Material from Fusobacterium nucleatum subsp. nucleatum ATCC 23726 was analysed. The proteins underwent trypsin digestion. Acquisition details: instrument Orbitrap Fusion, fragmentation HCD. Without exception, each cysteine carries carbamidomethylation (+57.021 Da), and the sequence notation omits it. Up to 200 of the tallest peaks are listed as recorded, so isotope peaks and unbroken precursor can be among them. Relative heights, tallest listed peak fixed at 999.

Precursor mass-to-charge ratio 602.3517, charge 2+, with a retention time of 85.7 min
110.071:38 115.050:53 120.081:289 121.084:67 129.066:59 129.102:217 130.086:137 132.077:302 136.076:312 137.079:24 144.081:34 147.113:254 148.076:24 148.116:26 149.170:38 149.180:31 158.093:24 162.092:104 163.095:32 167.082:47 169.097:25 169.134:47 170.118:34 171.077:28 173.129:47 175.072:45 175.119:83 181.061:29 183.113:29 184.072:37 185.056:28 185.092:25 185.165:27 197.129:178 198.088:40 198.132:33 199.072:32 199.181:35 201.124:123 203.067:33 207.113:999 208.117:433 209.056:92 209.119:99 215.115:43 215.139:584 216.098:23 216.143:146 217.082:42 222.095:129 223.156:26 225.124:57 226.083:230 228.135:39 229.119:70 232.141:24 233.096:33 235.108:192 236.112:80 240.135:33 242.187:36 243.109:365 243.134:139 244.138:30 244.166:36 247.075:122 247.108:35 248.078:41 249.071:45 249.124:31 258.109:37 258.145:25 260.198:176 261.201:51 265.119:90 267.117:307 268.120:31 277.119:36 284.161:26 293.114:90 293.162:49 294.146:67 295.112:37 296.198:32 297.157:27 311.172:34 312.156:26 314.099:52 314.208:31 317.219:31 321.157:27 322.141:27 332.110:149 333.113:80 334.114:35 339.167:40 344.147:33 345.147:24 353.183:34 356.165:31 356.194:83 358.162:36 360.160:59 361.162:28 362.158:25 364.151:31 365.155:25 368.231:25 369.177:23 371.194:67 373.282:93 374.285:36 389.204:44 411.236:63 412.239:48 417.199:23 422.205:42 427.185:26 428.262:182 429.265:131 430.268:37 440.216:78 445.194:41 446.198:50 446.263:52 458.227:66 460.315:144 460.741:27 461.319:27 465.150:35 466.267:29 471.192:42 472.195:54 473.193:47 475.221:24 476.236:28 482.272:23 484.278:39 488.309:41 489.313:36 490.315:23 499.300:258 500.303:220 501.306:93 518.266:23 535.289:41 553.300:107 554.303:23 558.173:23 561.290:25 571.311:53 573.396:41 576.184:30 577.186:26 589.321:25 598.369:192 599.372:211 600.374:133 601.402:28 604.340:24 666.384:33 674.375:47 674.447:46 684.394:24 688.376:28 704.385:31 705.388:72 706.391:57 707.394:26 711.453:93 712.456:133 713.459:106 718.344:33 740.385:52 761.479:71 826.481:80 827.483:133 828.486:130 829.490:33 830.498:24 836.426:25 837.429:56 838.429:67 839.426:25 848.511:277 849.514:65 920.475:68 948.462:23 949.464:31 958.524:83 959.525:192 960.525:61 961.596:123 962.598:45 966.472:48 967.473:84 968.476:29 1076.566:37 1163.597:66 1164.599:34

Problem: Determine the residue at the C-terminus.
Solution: K (lysine).

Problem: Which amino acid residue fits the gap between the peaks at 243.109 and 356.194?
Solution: Difference 113.085, in line with leucine or isoleucine (L/I) (residue mass 113.084).

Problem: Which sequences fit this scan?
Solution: NQISSTISLLK
Estimated probability: 99%

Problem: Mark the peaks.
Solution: 147.113 [y1], 260.198 [y2], 373.282 [y3], 460.315 [y4], 573.396 [y5], 674.447 [y6], 761.479 [y7], 848.511 [y8], 961.596 [y9], 243.109 [b2], 356.194 [b3], 129.102 [y1-H2O], 130.086 [y1-NH3], 242.187 [y2-H2O], 226.083 [b2-NH3], 339.167 [b3-NH3], 215.115 [a2], 148.116 [y1 isotope], 261.201 [y2 isotope], 374.285 [y3 isotope], 461.319 [y4 isotope], 849.514 [y8 isotope], 962.598 [y9 isotope]

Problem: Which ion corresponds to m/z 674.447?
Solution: Ion: y6. m/z: 674.447. Corresponds to the last 6 residues (TISLLK), charge 1+.

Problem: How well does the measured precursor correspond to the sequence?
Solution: The computed m/z is 602.3508; the error is therefore +1.5 ppm.